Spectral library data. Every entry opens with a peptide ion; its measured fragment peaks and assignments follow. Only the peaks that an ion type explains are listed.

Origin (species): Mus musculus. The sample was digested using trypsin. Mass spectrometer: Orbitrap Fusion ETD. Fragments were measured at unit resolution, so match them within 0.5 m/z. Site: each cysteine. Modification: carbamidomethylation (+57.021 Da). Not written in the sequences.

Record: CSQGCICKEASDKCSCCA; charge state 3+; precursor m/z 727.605
• m/z 597.7 intensidad 19 <b10^2+>
• m/z 689.2 intensidad 19 <b6-NH3>
• m/z 721.6 intensidad 18 <p-H2O^3+>
• m/z 763.2 intensidad 22 <b13^2+>
• m/z 886.6 intensidad 37 <b15^2+>
• m/z 900.2 intensidad 23 <y7>
• m/z 903.6 intensidad 45 <y15^2+>
• m/z 966.6 intensidad 100 <b16^2+>
• m/z 987.3 intensidad 58 <y8>
• m/z 988.2 intensidad 32 <y8 isotope>
• m/z 1058.3 intensidad 21 <y9>
Reliability: 99%